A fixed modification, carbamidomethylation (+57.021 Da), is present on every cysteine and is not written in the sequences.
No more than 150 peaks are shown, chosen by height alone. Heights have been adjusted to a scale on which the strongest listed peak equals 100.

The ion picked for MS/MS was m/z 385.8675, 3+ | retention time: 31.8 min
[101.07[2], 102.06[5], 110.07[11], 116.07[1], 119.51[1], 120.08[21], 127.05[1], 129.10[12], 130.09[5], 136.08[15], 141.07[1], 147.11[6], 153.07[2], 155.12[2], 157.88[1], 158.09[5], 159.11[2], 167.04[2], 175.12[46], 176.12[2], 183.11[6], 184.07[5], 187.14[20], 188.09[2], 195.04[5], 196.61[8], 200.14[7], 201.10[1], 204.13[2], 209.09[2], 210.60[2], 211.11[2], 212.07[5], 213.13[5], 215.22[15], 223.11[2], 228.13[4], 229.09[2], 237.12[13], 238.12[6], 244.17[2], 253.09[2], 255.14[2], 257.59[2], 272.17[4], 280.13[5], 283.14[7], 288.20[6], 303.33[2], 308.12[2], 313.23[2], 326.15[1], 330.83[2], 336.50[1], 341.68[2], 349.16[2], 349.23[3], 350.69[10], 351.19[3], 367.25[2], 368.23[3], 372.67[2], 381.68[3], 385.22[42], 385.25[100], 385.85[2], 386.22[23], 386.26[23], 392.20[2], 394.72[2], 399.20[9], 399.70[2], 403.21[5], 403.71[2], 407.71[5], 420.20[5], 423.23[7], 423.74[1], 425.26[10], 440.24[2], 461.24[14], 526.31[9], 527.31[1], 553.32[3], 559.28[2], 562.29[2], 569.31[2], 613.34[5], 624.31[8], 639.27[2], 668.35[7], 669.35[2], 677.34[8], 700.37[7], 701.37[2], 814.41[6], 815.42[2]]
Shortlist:
1. NNLNSSTHIR, probability 99%
PTMs: none | Theoretical neutral mass: 1154.5792 Da | Error: +1.2 ppm | Bonds covered: 8 of 9 | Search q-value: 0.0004 | Residues the ladder does not order: none
What each peak is: y1 175.12; y2 288.20; y3 425.26; y3^2 213.13; y4 526.31; y5 613.34; y6 700.37; y6^2 350.69; y7 814.41; y7^2 407.71; b2 229.09; y1-17 158.09; y4-17^2 255.14; y6-18^2 341.68; y7-17^2 399.20; b2-17 212.07; a2 201.10; STH internal 326.15; imm(H) 110.07; y1+i 176.12; y6^2+i 351.19; y7-17^2+i 399.70; y4+i 527.31; y6+i 701.37; y7+i 815.42

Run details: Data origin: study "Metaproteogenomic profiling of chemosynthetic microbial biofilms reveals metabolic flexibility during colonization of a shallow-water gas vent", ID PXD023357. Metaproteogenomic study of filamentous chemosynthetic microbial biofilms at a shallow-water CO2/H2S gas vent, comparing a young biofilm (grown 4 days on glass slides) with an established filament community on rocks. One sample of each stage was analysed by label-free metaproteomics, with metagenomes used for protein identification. Experimental condition: organism: microbial mat metagenome (Epsilon- and Gammaproteobacteria); material: filamentous microbial biofilm; setting: shallow-water marine gas vent, about 3 m depth; extract: total protein, Laemmli buffer and urea, in-gel trypsin digest; method: label-free nanoLC-MS/MS, C18, Q Exactive HF, data-dependent acquisition. The proteins underwent trypsin digestion.